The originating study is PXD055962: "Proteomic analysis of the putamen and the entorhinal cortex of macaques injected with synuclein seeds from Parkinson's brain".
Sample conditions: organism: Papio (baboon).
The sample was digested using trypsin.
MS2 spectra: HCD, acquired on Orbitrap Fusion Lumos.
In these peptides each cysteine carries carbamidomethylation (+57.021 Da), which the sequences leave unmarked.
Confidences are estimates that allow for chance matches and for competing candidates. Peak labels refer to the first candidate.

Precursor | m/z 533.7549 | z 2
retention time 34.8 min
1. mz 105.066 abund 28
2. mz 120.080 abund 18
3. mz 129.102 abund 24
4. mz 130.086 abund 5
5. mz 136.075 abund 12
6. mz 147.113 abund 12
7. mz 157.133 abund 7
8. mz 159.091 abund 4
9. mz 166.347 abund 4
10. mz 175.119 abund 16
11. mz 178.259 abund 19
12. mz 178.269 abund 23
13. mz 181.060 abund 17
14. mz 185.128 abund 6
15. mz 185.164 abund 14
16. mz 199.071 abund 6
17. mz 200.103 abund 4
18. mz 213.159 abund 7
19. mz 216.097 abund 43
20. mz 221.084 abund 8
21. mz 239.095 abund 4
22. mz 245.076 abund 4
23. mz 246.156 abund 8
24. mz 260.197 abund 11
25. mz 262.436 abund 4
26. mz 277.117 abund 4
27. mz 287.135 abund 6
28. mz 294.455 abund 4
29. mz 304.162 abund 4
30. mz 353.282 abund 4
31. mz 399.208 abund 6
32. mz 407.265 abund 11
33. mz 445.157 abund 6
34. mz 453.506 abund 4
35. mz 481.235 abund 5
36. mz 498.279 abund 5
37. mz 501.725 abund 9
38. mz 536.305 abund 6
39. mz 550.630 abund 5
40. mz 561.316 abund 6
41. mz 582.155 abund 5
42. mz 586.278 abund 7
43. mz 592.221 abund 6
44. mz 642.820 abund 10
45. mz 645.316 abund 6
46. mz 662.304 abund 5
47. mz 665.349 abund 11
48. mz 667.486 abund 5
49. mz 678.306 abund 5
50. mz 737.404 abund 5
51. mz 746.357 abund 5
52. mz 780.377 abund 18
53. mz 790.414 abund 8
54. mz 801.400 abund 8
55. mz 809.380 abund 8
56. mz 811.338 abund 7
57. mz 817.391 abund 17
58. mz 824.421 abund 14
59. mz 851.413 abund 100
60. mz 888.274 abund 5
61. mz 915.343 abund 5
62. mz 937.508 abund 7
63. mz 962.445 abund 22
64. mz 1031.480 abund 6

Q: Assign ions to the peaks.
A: 147.11 -> y1 +K | 260.20 -> y2 +L | 407.27 -> y3 +F | 536.31 -> y4 +E | 665.35 -> y5 +E | 780.38 -> y6 +D | 851.41 -> y7 +A | 216.10 -> b2 +SQ | 287.14 -> b3 +A | 129.10 -> y1-H2O | 130.09 -> y1-NH3 | 962.45 -> y8-NH3 | 481.24 -> y8-H2O++ | 199.07 -> b2-NH3 | 445.16 -> ADEE internal | 120.08 -> F immonium

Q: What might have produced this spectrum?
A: SQADEEFLK, 99%
Likely also present: LAQENGWGVM[Oxidation]VSHR (3+), giving 175.12 -> y1 | 185.13 -> b2 | 399.21 -> y3 | 498.28 -> y4 | 645.32 -> y5 | 801.40 -> y7